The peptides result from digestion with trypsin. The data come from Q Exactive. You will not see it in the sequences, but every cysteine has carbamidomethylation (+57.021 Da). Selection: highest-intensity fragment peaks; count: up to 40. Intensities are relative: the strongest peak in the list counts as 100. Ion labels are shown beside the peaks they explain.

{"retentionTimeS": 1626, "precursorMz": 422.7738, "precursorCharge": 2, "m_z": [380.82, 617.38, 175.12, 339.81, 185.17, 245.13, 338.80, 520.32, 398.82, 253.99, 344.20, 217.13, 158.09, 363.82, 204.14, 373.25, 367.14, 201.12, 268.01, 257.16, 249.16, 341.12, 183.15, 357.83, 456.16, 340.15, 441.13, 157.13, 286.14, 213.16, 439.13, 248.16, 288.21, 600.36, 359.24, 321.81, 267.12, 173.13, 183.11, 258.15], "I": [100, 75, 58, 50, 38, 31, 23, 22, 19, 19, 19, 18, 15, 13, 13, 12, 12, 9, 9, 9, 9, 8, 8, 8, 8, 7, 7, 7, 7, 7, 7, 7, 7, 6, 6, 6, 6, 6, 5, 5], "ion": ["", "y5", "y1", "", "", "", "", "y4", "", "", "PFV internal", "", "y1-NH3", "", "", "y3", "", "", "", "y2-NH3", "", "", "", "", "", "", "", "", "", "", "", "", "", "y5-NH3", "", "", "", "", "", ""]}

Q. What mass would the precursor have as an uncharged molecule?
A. 843.533 Da; that is (m/z − 1.00728) times 2.

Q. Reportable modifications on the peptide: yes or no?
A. Negative.

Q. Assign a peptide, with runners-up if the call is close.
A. VKPFVVR
Confidence in the match: 0.98

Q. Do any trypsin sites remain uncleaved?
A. No site was missed.

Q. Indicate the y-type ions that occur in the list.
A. y1, y3, y4 and y5.

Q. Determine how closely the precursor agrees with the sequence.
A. Against the calculated m/z of 422.7738, the error is 0.0 ppm.